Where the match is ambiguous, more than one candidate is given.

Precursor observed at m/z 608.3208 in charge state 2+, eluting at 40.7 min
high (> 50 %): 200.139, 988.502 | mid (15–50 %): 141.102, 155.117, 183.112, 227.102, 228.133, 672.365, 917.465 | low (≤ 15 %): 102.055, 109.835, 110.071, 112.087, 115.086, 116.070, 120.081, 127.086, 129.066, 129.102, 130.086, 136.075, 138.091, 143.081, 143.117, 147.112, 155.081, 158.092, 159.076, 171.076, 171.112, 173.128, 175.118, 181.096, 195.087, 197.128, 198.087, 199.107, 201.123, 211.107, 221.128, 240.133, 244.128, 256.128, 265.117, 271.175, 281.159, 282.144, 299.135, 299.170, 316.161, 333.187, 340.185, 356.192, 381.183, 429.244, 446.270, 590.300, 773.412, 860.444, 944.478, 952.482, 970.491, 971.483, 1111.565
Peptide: NIAGSTPELGTR (99%)
Formula: C50H86N16O19
Calculated mass: 1214.6255 Da
Matched intensity: 70%
Bonds covered: 8 of 11
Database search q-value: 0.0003
From protein: BMA-NSY-4 (bma-nsy-4, A0A0K0JN50)
Species: Brugia malayi
Measured neutral mass: 1214.627 Da
Ion assignments:
- a2, 200.139
- y10, 988.502
- y9, 917.465
- b2, 228.133
- y6, 672.365
- internal PE, 227.102
- y1, 175.118
- y4, 446.270
- b3, 299.170
- internal TP, 199.107
- y8, 860.444
- y1-NH3, 158.092
- b2-NH3, 211.107
- y7, 773.412
- internal PEL, 340.185
- b3-NH3, 282.144
- y3, 333.187
- internal LG, 171.112
- internal AG, 129.066
- y10-H2O, 970.491
- y4-NH3, 429.244
- immonium R-NH3, 112.087
- y3-NH3, 316.161
- internal GT, 159.076
- internal LG-CO, 143.117
- b3-H2O, 281.159
- immonium E, 102.055
- y10-NH3, 971.483
- internal TP-H2O, 181.096
- b4, 356.192
- a3, 271.175

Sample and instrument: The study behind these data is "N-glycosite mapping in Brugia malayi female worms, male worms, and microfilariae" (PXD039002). Origin (species): Brugia malayi. Sample conditions: material: microfilariae; time: microfilariae; treatment: PNGase F deglycosylation in 18O water; extract: total tryptic peptides (no enrichment). Enzymatic digestion was performed using trypsin. The measurements used Q Exactive as the mass spectrometer and HCD for fragmentation.